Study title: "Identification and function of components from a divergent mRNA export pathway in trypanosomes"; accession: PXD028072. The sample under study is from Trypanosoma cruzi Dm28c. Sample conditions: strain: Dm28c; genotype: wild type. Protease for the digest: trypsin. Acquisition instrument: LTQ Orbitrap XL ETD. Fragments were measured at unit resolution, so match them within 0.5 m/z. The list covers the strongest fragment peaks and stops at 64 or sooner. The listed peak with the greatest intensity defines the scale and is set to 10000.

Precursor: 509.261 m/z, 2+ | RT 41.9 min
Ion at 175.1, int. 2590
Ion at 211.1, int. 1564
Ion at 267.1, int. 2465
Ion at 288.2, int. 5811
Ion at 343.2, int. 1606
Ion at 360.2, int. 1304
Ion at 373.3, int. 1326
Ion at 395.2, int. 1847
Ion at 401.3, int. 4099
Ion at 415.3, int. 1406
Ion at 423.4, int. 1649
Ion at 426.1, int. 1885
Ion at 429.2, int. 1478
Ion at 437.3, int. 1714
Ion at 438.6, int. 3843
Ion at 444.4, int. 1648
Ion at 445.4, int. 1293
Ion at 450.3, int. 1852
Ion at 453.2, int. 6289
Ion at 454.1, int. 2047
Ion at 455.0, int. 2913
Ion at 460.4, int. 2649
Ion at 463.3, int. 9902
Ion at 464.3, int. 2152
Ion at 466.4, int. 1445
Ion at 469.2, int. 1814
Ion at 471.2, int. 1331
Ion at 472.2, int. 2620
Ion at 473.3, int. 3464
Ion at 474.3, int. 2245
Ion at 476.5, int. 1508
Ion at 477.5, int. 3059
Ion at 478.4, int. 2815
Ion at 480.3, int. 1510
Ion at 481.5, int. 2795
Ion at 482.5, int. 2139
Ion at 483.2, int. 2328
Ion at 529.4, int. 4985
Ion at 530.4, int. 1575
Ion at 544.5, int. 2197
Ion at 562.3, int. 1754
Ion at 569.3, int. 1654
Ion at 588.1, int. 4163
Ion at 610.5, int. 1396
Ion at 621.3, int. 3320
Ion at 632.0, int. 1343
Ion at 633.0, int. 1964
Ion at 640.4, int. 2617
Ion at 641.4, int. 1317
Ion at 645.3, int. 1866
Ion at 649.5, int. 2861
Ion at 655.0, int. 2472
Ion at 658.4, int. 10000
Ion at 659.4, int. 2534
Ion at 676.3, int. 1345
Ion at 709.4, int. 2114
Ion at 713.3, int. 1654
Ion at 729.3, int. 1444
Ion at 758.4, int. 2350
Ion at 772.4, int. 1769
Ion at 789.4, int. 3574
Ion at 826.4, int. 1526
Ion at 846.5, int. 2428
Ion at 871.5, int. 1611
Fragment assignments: 175.1 -> y1 +R, 288.2 -> y2 +L, 401.3 -> y3 +I, 529.4 -> y4 +Q, 658.4 -> y5 +E, 789.4 -> y6 +M, 395.2 -> y6²⁺, 846.5 -> y7 +G, 360.2 -> b4, 772.4 -> y6-NH3, 211.1 -> b3-H2O, 713.3 -> b7-NH3, 826.4 -> b8-NH3, 530.4 -> y4 isotope, 659.4 -> y5 isotope
Proposed peptides:
* GNGMEQILR: 99%
Elemental formula: C41H72N14O14S; Theoretical neutral mass: 1016.5073 Da; Matched intensity: 29%; Backbone bonds with an ion: 7 of 8; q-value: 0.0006; Protein: Acyl-CoA dehydrogenase (TCDM_06407, V5DCV2); Position in protein: 448-456; Measured neutral mass: 1016.507 Da